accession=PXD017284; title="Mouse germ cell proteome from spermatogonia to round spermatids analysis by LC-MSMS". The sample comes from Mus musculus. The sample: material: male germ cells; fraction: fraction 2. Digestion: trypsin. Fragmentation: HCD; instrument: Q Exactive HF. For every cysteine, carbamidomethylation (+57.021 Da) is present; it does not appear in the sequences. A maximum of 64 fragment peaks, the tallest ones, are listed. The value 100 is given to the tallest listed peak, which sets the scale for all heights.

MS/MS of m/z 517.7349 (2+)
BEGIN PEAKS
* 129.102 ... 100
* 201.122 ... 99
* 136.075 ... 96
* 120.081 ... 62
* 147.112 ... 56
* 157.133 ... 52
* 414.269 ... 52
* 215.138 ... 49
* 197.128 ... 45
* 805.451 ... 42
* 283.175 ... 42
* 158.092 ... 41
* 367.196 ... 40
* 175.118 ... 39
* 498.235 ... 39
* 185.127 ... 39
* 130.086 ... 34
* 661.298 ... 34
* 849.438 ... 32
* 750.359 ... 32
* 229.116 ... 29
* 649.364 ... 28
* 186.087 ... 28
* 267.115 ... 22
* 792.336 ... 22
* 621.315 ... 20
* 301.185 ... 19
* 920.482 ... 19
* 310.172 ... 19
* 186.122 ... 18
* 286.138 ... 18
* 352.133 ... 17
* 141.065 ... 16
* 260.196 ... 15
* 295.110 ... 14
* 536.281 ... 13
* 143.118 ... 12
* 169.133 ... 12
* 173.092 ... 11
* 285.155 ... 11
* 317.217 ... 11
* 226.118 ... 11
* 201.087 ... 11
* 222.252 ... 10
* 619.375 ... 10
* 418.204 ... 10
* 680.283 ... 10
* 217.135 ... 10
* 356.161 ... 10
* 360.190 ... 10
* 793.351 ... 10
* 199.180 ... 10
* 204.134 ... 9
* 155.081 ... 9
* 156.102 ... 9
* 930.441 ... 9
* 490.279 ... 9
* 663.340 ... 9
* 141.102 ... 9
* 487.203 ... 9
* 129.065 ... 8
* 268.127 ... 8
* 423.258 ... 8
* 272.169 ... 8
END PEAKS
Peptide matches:
* ELMYMGYK (confidence 0.99)
PTMs: none
Chemical formula: C47H71N9O13S2
Calculated mass: 1033.4613 Da
Precursor error: -5.8 ppm
Bonds covered: 6 of 7
Source protein: Decapping and exoribonuclease protein (Dxo, O70348)
Organism: Mus musculus
Order taken from the database: E1-L2
Peak labels: 129.102 = y1-H2O | 130.086 = y1-NH3 | 136.075 = immonium Y | 147.112 = y1 | 215.138 = a2 | 310.172 = y2 | 352.133 = YMG internal | 356.161 = b3-H2O | 367.196 = y3 | 498.235 = y4 | 661.298 = y5 | 792.336 = y6
Apparently also in the isolation window: DIGVITPYR, charge 2, m/z 517.28; its peaks: 175.118 = y1 | 229.116 = b2 | 286.138 = b3 | 536.281 = y4 | 649.364 = y5 | 805.451 = y7